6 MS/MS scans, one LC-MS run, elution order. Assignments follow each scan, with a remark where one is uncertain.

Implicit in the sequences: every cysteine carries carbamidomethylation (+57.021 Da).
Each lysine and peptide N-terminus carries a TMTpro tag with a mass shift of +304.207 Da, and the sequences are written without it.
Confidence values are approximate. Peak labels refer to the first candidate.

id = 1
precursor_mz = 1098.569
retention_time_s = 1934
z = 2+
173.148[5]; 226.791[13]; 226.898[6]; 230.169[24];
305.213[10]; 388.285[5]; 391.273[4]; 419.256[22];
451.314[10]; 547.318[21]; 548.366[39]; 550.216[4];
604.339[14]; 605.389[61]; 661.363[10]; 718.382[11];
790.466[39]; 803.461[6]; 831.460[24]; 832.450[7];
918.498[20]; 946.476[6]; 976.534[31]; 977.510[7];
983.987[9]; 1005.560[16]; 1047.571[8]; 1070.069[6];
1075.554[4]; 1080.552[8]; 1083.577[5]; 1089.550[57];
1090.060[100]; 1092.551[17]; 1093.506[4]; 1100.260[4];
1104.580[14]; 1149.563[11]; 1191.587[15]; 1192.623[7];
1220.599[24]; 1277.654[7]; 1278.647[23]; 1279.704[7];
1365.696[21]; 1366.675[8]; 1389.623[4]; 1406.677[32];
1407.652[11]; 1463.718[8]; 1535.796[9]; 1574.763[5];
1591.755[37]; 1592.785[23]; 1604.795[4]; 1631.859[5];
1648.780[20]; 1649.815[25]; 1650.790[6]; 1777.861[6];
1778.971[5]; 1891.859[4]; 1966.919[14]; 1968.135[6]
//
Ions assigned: 1090.06 -> prec-NH3^2 | 605.39 -> y3 | 790.47 -> y5 | 548.37 -> y2 | 1591.76 -> b15 | 1406.68 -> b13 | 976.53 -> y7 | 1649.82 -> y16 | 831.46 -> b6 | 1220.60 -> b11 | 1278.65 -> y11 | 419.26 -> b1 | 1365.70 -> y12 | 547.32 -> b2 | 918.50 -> b7 | 1648.78 -> b16 | 1092.55 -> b9 | 1104.58 -> y9 | 604.34 -> b3 | 718.38 -> b5 | 1149.56 -> b10 | 305.21 -> intact tag | 451.31 -> y1 | 661.36 -> b4 | 1535.80 -> y14 | 1463.72 -> b14 | 1047.57 -> y8 | 1192.62 -> a11 | 1277.65 -> b12 | 803.46 -> a6 | 1631.86 -> y16-H2O | 1574.76 -> b15-NH3 | 1075.55 -> b9-NH3
Assignment: NQGGGLSSSGAGEGQGPK
Posterior probability: 0.99
Other candidates: n/a

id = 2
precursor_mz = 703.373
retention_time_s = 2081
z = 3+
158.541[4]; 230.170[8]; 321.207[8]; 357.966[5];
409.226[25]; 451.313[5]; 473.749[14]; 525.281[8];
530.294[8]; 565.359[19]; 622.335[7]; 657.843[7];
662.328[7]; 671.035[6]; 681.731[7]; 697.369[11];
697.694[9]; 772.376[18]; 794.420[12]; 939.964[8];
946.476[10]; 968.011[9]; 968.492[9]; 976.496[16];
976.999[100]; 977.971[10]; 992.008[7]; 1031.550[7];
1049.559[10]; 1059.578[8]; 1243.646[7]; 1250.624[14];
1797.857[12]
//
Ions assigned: 409.23 -> b5^2 | 565.36 -> y3 | 772.38 -> b13^2 | 473.75 -> b6^2 | 794.42 -> y6 | 697.37 -> prec-H2O^3 | 1049.56 -> y9 | 946.48 -> b6 | 697.69 -> prec-NH3^3 | 525.28 -> y9^2 | 530.29 -> b7^2 | 1059.58 -> b7 | 1031.55 -> y9-H2O | 657.84 -> b10^2 | 1243.65 -> b9 | 622.34 -> b9^2 | 451.31 -> y1
Assignment: GRSPDELPSAGGDGGK
Posterior probability: 0.90
Other candidates: n/a

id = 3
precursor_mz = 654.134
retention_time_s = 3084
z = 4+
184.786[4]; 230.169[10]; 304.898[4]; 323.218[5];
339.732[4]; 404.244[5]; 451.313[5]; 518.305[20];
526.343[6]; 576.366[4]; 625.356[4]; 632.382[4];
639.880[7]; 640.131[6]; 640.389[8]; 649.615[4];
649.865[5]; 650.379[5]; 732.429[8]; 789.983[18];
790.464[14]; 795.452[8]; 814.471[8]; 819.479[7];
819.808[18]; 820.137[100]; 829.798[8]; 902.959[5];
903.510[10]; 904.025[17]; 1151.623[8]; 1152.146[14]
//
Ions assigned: 518.31 -> y6^2 | 789.98 -> b9^2 | 904.03 -> b11^2 | 790.46 -> y4-NH3 | 640.39 -> b6^2 | 526.34 -> b4^2 | 339.73 -> y3^2
Assignment: LSNKVEAIDVEEAKR
Posterior probability: 0.90
Other candidates: n/a

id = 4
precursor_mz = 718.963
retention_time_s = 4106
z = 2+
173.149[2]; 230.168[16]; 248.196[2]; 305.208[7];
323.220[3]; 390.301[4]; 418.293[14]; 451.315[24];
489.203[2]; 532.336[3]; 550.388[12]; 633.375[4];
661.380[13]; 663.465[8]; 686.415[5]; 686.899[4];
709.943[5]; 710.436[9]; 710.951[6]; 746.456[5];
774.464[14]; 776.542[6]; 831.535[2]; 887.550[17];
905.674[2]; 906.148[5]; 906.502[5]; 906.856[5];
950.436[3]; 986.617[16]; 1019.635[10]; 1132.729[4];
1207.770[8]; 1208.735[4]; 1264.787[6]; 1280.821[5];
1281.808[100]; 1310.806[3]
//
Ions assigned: 451.32 -> y1 | 887.55 -> b5 | 986.62 -> b6 | 418.29 -> b1 | 774.46 -> b4 | 661.38 -> b3 | 550.39 -> y2 | 1019.64 -> y6 | 663.47 -> y3 | 776.54 -> y4 | 390.30 -> a1 | 633.38 -> a3 | 532.34 -> b2
Assignment: LNELLVK
Posterior probability: 0.99
Other candidates: n/a

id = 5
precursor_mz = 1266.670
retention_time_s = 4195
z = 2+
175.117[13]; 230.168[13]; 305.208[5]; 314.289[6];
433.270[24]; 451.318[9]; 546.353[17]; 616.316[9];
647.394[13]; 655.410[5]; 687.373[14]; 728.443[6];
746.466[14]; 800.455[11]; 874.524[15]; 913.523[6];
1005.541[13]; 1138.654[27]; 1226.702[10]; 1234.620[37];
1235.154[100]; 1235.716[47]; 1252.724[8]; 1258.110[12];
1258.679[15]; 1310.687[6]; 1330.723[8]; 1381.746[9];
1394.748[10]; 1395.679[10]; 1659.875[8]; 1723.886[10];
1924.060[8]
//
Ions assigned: 1138.65 -> y10 | 433.27 -> b1 | 546.35 -> b2 | 874.52 -> b5 | 746.47 -> b4 | 687.37 -> y6 | 175.12 -> y1 | 647.39 -> b3 | 800.46 -> y7 | 1924.06 -> b15-CH4SO
Assignment: QLTVQMM(+15.99)QNPQILAALQER
Posterior probability: 0.55
Other candidates: QLTVQM(+15.99)MQNPQILAALQER, probability 0.45

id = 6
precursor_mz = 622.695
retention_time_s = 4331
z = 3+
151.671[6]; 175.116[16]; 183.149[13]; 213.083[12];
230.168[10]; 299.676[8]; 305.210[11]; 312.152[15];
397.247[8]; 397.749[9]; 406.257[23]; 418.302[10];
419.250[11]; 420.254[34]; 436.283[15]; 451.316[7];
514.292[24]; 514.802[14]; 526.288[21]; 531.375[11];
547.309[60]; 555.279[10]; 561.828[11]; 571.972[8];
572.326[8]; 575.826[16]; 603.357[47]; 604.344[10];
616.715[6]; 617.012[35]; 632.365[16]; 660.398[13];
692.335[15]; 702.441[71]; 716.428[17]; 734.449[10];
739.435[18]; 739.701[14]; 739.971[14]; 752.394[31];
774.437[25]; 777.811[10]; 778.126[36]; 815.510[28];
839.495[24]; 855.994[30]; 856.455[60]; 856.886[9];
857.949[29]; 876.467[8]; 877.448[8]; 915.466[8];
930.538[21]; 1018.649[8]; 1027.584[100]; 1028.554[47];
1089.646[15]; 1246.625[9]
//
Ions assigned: 1027.58 -> y9 | 702.44 -> b4 | 603.36 -> y5 | 617.01 -> prec-NH3^3 | 420.25 -> b5^2 | 815.51 -> y7 | 839.50 -> b5 | 514.29 -> y9^2 | 930.54 -> y8 | 526.29 -> b7^2 | 716.43 -> y6 | 575.83 -> b8^2 | 632.37 -> b9^2 | 175.12 -> y1 | 312.15 -> internal-PDV | 531.38 -> b2 | 305.21 -> intact tag | 418.30 -> b1
Assignment: LIGNHPDVLPFALR
Posterior probability: 0.99
Other candidates: n/a

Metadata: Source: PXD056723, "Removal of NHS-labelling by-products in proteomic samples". Species in the dataset: Homo sapiens and Bos taurus. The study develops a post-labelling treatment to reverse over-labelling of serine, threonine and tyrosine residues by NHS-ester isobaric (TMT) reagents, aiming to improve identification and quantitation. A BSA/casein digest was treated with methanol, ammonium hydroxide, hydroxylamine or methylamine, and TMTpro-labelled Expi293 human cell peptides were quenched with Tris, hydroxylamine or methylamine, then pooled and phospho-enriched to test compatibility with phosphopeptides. Proteolytic enzyme: trypsin. Measured on Orbitrap Ascend (HCD).